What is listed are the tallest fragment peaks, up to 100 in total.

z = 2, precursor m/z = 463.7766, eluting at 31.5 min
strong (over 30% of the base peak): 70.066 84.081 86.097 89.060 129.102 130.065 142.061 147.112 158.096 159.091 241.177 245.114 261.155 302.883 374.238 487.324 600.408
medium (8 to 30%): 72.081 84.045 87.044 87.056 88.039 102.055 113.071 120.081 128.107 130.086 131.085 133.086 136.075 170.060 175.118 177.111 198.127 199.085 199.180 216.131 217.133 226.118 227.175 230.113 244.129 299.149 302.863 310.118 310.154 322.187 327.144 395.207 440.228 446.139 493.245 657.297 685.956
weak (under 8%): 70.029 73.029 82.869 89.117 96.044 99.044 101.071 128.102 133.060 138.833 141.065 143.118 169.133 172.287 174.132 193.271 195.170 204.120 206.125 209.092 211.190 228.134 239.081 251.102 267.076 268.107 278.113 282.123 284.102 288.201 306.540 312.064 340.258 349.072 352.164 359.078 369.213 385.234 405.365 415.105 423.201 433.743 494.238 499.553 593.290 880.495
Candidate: [+26.0157]-NWLLLNK
Probability correct: 0.80
Could also be: anything else, 0.20
Fragment matches: y1 at 147.11 | y2 at 261.16 | y3 at 374.24 | y4 at 487.32 | y5 at 600.41 | b1 at 141.07 | b2 at 327.14 | b3 at 440.23 | y1-H2O at 129.10 | y1-NH3 at 130.09 | y2-NH3 at 244.13 | y6-NH3 2+ at 385.23 | b2-NH3 at 310.12 | b3-NH3 at 423.20 | a1 at 113.07 | a2 at 299.15 | LLL internal at 340.26 | imm(K-NH3) at 84.08 | imm(L/I) at 86.10 | imm(N) at 87.06 | imm(W) at 159.09

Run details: The sample originates from Mus musculus. Sample details: treatment: anti-MCCA antibody pull-down. Enzyme used for proteolysis: trypsin. The mass spectrometer used was Q Exactive, with HCD as the fragmentation method.